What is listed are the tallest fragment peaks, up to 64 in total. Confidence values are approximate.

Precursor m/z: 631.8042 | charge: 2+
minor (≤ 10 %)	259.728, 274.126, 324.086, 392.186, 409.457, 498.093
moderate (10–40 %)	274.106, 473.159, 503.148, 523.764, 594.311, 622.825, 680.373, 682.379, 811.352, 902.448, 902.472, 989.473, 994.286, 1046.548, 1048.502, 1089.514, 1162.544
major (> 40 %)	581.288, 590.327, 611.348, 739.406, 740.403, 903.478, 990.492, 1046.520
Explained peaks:
274.106 b3
523.764 y9(2+)
581.288 y10(2+)
594.311 y4-17
611.348 y4
682.379 y5
739.406 y6
902.472 y7
1046.520 y9
Interpretation: TDGSYGAWLHR
Estimated probability: 0.99
Molecular formula: C56H79N17O17
Monoisotopic mass: 1261.5840 Da
Precursor mass error: +7.8 ppm
Intensity explained: 42%
Bonds covered: 7 of 10

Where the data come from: Proteolysis was carried out with trypsin.